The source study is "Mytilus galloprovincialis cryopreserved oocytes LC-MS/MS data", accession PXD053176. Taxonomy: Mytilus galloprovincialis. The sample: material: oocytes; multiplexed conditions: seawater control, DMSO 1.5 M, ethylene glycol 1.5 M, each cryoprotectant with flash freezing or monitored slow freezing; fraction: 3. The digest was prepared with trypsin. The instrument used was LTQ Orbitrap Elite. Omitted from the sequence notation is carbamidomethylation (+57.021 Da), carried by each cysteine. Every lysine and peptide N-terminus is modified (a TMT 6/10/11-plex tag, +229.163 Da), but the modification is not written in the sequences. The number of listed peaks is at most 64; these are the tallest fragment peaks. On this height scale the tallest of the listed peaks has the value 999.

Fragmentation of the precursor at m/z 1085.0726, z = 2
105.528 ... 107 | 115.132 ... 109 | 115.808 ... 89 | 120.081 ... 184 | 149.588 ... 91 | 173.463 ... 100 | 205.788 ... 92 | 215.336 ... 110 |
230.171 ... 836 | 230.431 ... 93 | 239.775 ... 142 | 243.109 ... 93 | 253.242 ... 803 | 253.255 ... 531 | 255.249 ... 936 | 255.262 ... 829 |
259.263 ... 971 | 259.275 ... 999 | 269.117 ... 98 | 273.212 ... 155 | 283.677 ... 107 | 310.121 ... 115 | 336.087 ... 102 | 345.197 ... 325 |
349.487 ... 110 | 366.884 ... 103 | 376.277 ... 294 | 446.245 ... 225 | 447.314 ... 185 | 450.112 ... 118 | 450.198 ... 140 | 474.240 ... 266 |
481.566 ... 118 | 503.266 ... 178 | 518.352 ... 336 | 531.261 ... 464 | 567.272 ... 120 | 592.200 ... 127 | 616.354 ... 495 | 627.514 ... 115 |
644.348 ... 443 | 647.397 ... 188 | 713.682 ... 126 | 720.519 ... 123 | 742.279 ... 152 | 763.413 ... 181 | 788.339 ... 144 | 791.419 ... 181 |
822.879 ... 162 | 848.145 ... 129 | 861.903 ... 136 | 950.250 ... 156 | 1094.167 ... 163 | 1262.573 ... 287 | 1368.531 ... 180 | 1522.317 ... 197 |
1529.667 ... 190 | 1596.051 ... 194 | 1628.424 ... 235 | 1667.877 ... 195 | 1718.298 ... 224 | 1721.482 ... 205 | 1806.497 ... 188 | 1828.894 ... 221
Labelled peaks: 376.277: y1; 447.314: y2; 518.352: y3; 647.397: y4; 345.197: b1; 474.240: b2; 531.261: b3; 644.348: b4; 791.419: b5; 1262.573: b9; 446.245: a2; 503.266: a3; 616.354: a4; 120.081: imm. F; 230.171: whole tag
Candidate: DEGIFNQNDFLEAAK (0.90)
Error: +7.0 ppm; Cleavages seen: 10 of 14; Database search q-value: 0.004; Source protein: Glutathione S-transferase kappa (MGAL_10B065926, A0A8B6DPN9); Position in protein: 132-146; Observed mass: 2168.131 Da